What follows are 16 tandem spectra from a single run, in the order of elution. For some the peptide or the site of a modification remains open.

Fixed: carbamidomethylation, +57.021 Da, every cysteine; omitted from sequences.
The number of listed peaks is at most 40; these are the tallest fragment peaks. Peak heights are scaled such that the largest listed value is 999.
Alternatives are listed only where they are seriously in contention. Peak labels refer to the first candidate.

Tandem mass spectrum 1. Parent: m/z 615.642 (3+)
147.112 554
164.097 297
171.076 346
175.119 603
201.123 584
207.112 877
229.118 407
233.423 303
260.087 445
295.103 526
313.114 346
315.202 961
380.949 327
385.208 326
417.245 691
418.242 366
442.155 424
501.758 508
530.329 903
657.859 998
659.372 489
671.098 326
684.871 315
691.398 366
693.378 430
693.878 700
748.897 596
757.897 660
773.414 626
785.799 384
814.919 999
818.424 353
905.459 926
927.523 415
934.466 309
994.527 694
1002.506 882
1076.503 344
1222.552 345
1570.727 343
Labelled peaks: 175.119 -> y1, 313.114 -> b3-H2O, 417.245 -> y3, 442.155 -> b4-H2O, 530.329 -> y4, 657.859 -> y11++, 659.372 -> y5, 693.378 -> y12++, 693.878 -> y12++ iso1, 748.897 -> y13-H2O++, 757.897 -> y13++, 773.414 -> y6, 814.919 -> y14++
Match: ESNEALRGSQNELIER
P(correct): 0.99
Share of listed intensity explained: 40%
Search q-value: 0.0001

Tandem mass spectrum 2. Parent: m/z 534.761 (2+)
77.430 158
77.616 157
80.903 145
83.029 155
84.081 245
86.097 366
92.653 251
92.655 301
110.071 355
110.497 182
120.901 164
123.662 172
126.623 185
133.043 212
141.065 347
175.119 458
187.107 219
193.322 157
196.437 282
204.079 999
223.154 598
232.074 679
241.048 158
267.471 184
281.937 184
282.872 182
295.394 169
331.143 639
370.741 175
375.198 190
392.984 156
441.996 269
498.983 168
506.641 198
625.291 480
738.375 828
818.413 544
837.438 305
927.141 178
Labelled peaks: 86.097 -> imm(L/I), 133.043 -> a1, 175.119 -> y1, 204.079 -> a2, 232.074 -> b2, 331.143 -> b3, 375.198 -> y3, 625.291 -> y5, 738.375 -> y6, 837.438 -> y7
Match: CAVISYAER
P(correct): 0.99
Share of listed intensity explained: 44%
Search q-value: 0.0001

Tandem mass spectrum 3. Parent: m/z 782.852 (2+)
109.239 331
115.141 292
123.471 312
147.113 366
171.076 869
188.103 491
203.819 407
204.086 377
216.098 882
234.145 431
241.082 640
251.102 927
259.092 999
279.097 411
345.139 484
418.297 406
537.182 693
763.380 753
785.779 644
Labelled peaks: no assignments
Match: no reliable match

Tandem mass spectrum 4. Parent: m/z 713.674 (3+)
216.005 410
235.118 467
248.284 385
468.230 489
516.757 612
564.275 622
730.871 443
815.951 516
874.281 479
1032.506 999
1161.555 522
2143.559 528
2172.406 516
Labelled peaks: 235.118 -> b2, 468.230 -> y8++, 516.757 -> y9++, 564.275 -> y4, 1032.506 -> y9, 1161.555 -> y10
Match: HPAPFADELEPADGKPYER
P(correct): 0.90
Share of listed intensity explained: 53%
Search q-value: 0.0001

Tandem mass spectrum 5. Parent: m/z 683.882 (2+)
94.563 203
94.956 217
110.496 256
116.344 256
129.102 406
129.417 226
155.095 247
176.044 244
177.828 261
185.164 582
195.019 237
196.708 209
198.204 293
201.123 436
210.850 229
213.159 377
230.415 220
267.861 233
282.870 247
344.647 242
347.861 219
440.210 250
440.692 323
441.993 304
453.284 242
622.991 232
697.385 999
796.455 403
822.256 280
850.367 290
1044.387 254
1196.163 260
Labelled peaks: 129.102 -> y1-H2O, 185.164 -> a2, 213.159 -> b2, 453.284 -> y4-H2O, 697.385 -> y6, 796.455 -> y7
Match: VISDGVVPENPLK
P(correct): 0.90
Share of listed intensity explained: 31%
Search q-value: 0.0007

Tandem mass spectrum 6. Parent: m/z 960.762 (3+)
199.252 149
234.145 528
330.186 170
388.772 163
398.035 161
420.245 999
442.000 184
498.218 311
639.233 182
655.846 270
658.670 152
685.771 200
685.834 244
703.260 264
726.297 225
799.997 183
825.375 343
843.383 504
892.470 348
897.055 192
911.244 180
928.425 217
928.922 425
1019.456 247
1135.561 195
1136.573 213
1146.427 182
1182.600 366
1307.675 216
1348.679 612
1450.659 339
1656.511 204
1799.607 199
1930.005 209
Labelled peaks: 234.145 -> y2, 420.245 -> y4, 703.260 -> internal-PEETMD, 726.297 -> b7-H2O, 825.375 -> b8-H2O, 843.383 -> b8, 892.470 -> y9, 1019.456 -> y19++, 1135.561 -> y11, 1136.573 -> y11 iso1, 1450.659 -> y14
Match: EVGDTQNVPEETMDAENESSQAVSVSK
P(correct): 0.60

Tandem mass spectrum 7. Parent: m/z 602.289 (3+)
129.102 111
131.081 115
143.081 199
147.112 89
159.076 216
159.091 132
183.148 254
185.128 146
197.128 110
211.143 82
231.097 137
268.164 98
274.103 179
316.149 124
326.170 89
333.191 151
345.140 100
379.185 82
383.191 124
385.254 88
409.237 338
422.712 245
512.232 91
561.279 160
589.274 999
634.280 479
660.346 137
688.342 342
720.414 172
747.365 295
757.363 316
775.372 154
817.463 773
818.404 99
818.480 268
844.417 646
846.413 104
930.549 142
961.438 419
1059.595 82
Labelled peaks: 129.102 -> y1-H2O, 131.081 -> internal-SA-CO, 147.112 -> y1, 159.076 -> internal-SA, 159.091 -> imm(W), 183.148 -> internal-PL-CO, 211.143 -> internal-PL, 231.097 -> internal-TE, 268.164 -> internal-PLG, 274.103 -> internal-SAD, 316.149 -> internal-EVS, 326.170 -> internal-DPL, 333.191 -> y2, 379.185 -> b7-H2O++, 383.191 -> internal-DPLG, 422.712 -> y7++, 512.232 -> internal-PLGDE, 561.279 -> a5, 589.274 -> b5, 634.280 -> y5, 660.346 -> a6, 688.342 -> b6, 747.365 -> y6, 757.363 -> b7-H2O, 775.372 -> b7, 844.417 -> y7, 846.413 -> b8, 961.438 -> b9
Match: RMATEVSADPLGDEWK
P(correct): 0.99
Share of listed intensity explained: 72%
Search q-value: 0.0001
Apparently also in the isolation window: AASDIALTELPPTHPIR/3 at m/z 601.33, with 143.081 -> b2, 345.140 -> b4, 385.254 -> y3, 720.414 -> y6, 817.463 -> y7, 930.549 -> y8, 1059.595 -> y9

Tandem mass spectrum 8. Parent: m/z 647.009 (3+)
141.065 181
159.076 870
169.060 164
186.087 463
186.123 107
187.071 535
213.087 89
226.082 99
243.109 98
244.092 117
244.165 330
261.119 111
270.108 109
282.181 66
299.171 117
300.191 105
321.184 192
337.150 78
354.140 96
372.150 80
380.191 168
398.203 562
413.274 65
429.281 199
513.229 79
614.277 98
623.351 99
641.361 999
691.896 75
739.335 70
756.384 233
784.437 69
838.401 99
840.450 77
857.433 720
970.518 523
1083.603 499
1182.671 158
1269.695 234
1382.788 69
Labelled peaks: 159.076 -> a2, 169.060 -> b2-H2O, 186.087 -> internal-GQ, 186.123 -> internal-GK, 187.071 -> b2, 213.087 -> internal-DP, 226.082 -> b3-H2O, 243.109 -> internal-GQG, 244.092 -> b3, 244.165 -> y2, 270.108 -> internal-PDG, 282.181 -> internal-LSV-H2O, 299.171 -> internal-GQL, 300.191 -> internal-LSV, 321.184 -> y6++, 354.140 -> b4-H2O, 372.150 -> b4, 398.203 -> internal-PDGK, 413.274 -> internal-LSVL, 429.281 -> y4, 623.351 -> y6-H2O, 641.361 -> y6, 691.896 -> y13++, 739.335 -> b8-H2O, 756.384 -> y7, 784.437 -> y15++, 838.401 -> b9-H2O, 857.433 -> y8, 970.518 -> y9, 1083.603 -> y10, 1182.671 -> y11, 1269.695 -> y12, 1382.788 -> y13
Match: DAGQGQLSVLITDPDGKPK
P(correct): 0.99
Share of listed intensity explained: 91%
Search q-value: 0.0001

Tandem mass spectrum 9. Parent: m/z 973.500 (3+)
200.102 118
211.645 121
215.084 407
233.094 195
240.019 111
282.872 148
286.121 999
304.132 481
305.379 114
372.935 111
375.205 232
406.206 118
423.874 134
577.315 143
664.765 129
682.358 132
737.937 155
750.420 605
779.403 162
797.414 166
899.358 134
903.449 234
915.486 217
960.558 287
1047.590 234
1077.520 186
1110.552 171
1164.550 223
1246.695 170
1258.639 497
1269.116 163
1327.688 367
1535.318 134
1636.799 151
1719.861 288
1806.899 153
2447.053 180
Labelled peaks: 200.102 -> internal-AQ, 215.084 -> b2-H2O, 233.094 -> b2, 286.121 -> b3-H2O, 304.132 -> b3, 682.358 -> b7-H2O, 750.420 -> y6, 960.558 -> y8, 1047.590 -> y9, 1246.695 -> y11, 1258.639 -> y24++, 1719.861 -> y16, 1806.899 -> y17
Match: MTAVPSLGQQVSPSSSDAQSPLPLQQHK
P(correct): 0.90
Share of listed intensity explained: 53%
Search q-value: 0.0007

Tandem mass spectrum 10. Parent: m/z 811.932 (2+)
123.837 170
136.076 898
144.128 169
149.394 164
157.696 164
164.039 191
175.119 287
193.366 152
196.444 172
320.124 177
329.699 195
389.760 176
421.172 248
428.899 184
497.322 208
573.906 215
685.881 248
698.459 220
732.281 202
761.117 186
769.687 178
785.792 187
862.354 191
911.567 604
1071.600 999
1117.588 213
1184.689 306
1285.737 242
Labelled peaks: 136.076 -> imm(Y), 175.119 -> y1, 320.124 -> b3-H2O, 421.172 -> b4-H2O, 698.459 -> y6, 911.567 -> y8, 1071.600 -> y9, 1184.689 -> y10, 1285.737 -> y11
Match: SSYTLCVNSPLIIR
P(correct): 0.90
Share of listed intensity explained: 53%
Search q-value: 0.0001

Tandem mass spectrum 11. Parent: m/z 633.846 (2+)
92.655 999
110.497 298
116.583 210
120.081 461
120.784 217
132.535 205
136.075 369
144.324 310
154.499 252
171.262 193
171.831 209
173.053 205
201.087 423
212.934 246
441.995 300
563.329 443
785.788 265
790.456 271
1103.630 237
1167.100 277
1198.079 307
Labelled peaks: 120.081 -> imm(F), 136.075 -> imm(Y), 201.087 -> b2, 563.329 -> y4, 790.456 -> y6
Match: EALYNLFLQR
P(correct): 0.90
Share of listed intensity explained: 29%
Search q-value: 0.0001

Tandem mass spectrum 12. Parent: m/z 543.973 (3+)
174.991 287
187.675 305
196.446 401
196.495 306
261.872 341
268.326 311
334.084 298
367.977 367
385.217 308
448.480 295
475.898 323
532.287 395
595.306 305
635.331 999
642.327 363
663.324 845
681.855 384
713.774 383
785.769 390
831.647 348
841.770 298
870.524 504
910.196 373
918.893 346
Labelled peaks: 385.217 -> b3, 532.287 -> b4, 595.306 -> internal-PPGLTE, 635.331 -> a5, 663.324 -> b5, 870.524 -> y8
Match: LRDFMPPGLTEIIK
P(correct): 0.90
Share of listed intensity explained: 35%
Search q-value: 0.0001

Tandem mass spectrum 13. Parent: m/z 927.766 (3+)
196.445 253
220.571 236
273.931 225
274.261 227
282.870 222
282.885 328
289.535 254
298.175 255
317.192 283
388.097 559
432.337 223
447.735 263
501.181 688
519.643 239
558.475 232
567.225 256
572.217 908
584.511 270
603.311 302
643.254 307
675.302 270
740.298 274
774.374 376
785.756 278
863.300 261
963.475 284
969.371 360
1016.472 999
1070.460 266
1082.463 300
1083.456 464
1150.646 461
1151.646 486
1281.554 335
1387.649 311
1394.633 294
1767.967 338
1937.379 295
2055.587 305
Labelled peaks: 317.192 -> y3, 675.302 -> y6, 740.298 -> b6, 774.374 -> y7, 969.371 -> b8, 1016.472 -> y9, 1082.463 -> b9, 1281.554 -> b11, 1387.649 -> y13, 1394.633 -> b12
Match: [Gln->pyro-Glu]-QHNTFENDIQALSGQVNQVQDDAAR
P(correct): 0.90
Share of listed intensity explained: 28%
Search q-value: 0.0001

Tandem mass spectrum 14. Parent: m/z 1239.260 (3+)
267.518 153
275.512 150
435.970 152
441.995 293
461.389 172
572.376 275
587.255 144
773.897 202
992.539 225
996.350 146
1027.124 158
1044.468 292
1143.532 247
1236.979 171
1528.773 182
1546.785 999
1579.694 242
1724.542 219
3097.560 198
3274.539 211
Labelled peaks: no assignments
Match: no reliable match

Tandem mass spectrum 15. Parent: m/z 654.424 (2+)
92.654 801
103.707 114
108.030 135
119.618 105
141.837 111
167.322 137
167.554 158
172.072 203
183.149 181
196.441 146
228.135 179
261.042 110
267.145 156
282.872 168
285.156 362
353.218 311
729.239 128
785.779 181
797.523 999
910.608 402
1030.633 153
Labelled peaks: 172.072 -> internal-NG, 228.135 -> b2, 267.145 -> b3-H2O, 285.156 -> b3, 797.523 -> y7, 910.608 -> y8
Match: LNGILPLVSLLR
P(correct): 0.90
Share of listed intensity explained: 44%
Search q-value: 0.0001

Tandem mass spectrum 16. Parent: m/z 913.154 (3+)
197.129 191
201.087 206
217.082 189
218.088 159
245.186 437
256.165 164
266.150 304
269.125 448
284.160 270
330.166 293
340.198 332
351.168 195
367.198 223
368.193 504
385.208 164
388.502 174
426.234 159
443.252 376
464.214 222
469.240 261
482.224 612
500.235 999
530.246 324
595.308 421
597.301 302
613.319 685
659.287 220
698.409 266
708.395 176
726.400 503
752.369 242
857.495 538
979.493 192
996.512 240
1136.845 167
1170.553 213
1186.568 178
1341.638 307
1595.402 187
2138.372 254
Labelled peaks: 245.186 -> y2, 266.150 -> internal-PSV-H2O, 269.125 -> b3, 284.160 -> internal-PSV, 330.166 -> internal-IES, 340.198 -> a4, 351.168 -> b4-NH3, 368.193 -> b4, 385.208 -> internal-PSVT, 426.234 -> internal-PVTQ, 443.252 -> internal-TDLL, 469.240 -> b5, 500.235 -> internal-PSVTD, 597.301 -> b6, 613.319 -> internal-PSVTDL, 857.495 -> y8, 979.493 -> b10-NH3, 996.512 -> b10, 1341.638 -> b13
Match: GNPVTQTANIESELAELLPSVTDLLL
P(correct): 0.90
Share of listed intensity explained: 57%
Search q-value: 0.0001

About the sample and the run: Biological source: Sparus aurata. The sample: material: skin mucus; treatment: hypoxia. enzyme=trypsin. Run on Q Exactive.